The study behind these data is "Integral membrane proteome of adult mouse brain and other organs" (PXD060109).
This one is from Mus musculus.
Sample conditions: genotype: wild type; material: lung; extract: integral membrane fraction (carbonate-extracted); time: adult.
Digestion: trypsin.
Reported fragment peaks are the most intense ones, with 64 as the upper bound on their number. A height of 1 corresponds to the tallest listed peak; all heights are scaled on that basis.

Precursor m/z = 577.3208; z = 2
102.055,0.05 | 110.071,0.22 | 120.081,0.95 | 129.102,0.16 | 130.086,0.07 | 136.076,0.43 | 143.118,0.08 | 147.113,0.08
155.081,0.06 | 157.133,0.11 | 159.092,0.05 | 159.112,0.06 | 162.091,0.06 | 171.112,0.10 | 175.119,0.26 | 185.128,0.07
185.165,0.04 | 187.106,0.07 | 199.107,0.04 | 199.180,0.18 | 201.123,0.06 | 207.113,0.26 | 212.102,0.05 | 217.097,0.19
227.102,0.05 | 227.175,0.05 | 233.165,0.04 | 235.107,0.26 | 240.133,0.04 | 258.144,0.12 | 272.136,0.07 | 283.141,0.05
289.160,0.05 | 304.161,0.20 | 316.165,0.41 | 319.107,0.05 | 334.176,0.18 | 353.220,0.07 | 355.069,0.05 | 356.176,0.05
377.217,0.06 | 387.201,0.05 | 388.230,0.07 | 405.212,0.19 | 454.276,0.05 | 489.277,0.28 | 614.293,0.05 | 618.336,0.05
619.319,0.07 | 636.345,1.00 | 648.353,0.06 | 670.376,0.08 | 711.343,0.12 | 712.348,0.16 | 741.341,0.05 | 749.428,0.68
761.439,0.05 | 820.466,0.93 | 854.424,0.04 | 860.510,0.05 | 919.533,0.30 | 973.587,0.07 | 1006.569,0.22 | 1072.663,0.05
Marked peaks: 120.081 -> immonium F, 143.118 -> VA-CO internal, 157.133 -> AI-CO internal, 159.112 -> SV-CO internal, 171.112 -> VA internal, 175.119 -> y1, 185.128 -> AI internal, 187.106 -> SV internal, 201.123 -> TV internal, 207.113 -> a2, 217.097 -> b2-H2O, 235.107 -> b2, 240.133 -> SVA-H2O internal, 258.144 -> SVA internal, 272.136 -> y2-NH3, 289.160 -> y2, 316.165 -> b3-H2O, 334.176 -> b3, 377.217 -> a4, 387.201 -> b4-H2O, 388.230 -> y3, 405.212 -> b4, 489.277 -> y4, 618.336 -> y5-H2O, 619.319 -> y5-NH3, 636.345 -> y5, 749.428 -> y6, 820.466 -> y7, 919.533 -> y8, 1006.569 -> y9
Assignment: FSVAIFTVNR
Certainty: high
PTMs: none
Calculated monoisotopic mass: 1152.6291 Da
Precursor mass error: -1.8 ppm
Matched intensity: 71%
Backbone bonds with an ion: 9 of 9
From protein: Angiopoietin-1 receptor (Tek, Q02858)
Position in protein: 404-413
Organism: Mus musculus
Measured neutral mass: 1152.627 Da